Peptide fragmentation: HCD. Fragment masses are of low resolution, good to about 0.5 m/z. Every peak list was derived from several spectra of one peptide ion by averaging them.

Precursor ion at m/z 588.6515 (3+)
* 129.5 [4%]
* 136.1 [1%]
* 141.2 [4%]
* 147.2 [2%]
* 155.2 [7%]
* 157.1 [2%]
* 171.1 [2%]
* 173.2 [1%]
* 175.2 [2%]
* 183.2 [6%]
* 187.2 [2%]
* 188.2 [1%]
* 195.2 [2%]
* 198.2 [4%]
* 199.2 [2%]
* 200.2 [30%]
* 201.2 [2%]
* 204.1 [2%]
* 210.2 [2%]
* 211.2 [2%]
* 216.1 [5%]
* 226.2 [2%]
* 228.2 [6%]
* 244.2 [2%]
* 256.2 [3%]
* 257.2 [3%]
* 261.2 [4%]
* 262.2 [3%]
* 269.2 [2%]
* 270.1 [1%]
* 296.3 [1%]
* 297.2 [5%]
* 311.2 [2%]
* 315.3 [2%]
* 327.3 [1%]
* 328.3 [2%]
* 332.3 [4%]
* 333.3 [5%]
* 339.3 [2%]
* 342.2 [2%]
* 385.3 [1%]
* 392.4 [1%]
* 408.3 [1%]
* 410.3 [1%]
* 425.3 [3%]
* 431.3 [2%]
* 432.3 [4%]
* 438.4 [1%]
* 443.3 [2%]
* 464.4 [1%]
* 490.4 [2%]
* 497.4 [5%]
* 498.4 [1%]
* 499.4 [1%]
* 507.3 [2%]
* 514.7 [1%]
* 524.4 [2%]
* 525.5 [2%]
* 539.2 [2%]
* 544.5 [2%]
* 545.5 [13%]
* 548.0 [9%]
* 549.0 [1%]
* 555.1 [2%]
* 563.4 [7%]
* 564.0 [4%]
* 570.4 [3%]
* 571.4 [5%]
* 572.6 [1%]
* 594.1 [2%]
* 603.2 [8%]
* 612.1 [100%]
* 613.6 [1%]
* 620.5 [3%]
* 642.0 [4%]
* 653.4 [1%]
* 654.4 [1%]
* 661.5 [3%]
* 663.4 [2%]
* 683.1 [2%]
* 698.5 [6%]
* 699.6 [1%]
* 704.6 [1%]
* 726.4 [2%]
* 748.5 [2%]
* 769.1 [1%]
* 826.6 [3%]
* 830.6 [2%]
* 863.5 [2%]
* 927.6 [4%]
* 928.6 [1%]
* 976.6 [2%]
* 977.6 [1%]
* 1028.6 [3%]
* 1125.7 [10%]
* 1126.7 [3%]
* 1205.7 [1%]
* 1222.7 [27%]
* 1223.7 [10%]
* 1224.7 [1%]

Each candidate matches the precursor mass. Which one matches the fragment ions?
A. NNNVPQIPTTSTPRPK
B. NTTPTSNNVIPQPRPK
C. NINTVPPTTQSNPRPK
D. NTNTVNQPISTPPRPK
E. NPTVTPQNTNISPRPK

(C)
Matched fragment ions of the b and y series: 8 for A, 7 for B, 19 for C, 8 for D and 5 for E.

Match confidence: very high, 99%
Peak annotations:
244.2 y2 +PK
497.4 y4 +PR
698.5 y6 +SN
826.6 y7 +Q
927.6 y8 +T
1028.6 y9 +T
1125.7 y10 +P
563.4 y10++
1222.7 y11 +P
612.1 y11++
661.5 y12++ +V
228.2 b2 +NI
683.1 b13++
210.2 b2-H2O
425.3 b4-H2O
524.4 b5-H2O
200.2 a2
498.4 y4 iso1
699.6 y6 iso1
928.6 y8 iso1
1126.7 y10 iso1
1223.7 y11 iso1